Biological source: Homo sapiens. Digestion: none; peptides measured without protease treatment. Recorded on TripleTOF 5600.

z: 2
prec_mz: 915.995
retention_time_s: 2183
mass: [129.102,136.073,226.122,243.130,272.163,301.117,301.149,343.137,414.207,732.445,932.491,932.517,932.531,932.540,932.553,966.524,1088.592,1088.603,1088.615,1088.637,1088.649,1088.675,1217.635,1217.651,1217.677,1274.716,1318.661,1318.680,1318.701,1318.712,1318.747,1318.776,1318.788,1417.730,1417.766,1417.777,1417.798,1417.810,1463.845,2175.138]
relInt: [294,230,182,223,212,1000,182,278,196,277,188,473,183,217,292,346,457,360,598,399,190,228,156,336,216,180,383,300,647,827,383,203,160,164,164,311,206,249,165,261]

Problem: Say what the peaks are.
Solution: 732.445 y6; 932.517 y8; 1088.615 y10; 1217.651 y11; 1318.701 y12; 1417.766 y13; 301.117 b3; 414.207 b4

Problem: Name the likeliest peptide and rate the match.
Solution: NGELVTEGVAESLFLPR
Chance of being right: 99%

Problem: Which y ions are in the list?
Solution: y6, y8, y10, y11, y12 and y13.